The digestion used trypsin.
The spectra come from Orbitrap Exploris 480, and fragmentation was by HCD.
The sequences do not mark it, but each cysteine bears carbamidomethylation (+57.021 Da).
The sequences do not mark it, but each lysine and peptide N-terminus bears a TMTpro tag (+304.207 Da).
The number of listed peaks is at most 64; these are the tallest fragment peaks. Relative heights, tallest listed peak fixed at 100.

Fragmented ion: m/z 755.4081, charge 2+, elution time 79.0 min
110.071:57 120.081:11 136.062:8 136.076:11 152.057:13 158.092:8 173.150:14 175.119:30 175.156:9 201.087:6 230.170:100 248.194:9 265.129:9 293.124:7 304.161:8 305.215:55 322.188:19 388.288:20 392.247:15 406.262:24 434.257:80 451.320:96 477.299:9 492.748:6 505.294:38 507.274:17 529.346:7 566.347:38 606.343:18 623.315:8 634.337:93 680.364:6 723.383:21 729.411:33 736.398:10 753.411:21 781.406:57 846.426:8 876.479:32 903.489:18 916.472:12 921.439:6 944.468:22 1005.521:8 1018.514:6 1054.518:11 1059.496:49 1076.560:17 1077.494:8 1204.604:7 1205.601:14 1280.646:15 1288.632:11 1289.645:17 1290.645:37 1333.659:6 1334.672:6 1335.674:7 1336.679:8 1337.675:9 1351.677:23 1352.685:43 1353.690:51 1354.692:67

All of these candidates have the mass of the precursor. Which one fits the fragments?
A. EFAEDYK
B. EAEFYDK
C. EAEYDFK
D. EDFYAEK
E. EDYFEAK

Choose B, EAEFYDK.

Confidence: very strong, 99%
Marked peaks: Imm-F at 120.08, Imm-Y at 136.08, internal AE at 201.09, intact tag at 305.22, a1 at 406.26, b1 at 434.26, y1 at 451.32, a2 at 477.30, b2 at 505.29, y2 at 566.35, a3 at 606.34, b3 at 634.34, y3 at 729.41, a4 at 753.41, b4 at 781.41, y4 at 876.48, a5 at 916.47, b5 at 944.47, y5 at 1005.52, b6 at 1059.50, y6 at 1076.56